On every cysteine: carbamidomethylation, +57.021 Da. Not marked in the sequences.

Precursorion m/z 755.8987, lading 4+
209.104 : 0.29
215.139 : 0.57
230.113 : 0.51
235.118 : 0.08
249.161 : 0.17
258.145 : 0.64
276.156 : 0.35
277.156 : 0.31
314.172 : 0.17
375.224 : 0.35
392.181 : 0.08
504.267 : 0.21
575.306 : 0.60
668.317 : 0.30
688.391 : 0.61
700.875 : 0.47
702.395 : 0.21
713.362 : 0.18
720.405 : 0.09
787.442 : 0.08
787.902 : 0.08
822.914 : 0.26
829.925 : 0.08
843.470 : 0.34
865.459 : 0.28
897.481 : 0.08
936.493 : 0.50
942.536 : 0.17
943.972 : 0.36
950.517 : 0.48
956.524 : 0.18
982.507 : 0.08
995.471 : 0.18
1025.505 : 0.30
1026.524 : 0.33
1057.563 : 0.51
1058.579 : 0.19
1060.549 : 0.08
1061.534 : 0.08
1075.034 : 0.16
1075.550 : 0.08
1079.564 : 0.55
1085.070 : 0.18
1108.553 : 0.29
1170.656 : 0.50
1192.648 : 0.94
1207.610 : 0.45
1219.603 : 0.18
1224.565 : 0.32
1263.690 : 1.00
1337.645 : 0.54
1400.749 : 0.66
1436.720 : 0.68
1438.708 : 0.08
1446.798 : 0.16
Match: ALTQFGPHPVSSDALVHALEYVLAEVEK
Est. probability: 0.90
Modifications: none
Matched intensity: 54%
Backbone bonds with an ion: 12 of 27
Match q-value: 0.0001
Precursor neutral mass: 3019.566 Da
Marked peaks: y(11) 1263.690, y(10) 1192.648, y(12) 1400.749, y(2)-H2O 258.145, y(6) 688.391, y(5) 575.306, LT internal 215.139, y(9) 1079.564, b(13) 1337.645, TQ internal 230.113, y(8) 950.517, y(12)²⁺ 700.875, y(2) 276.156, y(3) 375.224, b(21)-H2O²⁺ 1108.553, HA internal 209.104, y(4) 504.267, y(20)²⁺ 1085.070, ALE internal 314.172, EYV internal 392.181, PH internal 235.118

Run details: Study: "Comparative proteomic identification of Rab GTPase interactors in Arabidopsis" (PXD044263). Source organism: Arabidopsis thaliana. Recorded for this sample: strain: Col-0; material: roots; treatment: naphthyl acetic acid; dose: 5 µM; time: 3 days after treatment (17 days growth); medium: 0.3x Murashige and Skoog, 1% sucrose, liquid; extract: anti-GFP co-immunoprecipitation of crosslinked microsomes. For digestion, trypsin was used. Instrument = Q Exactive.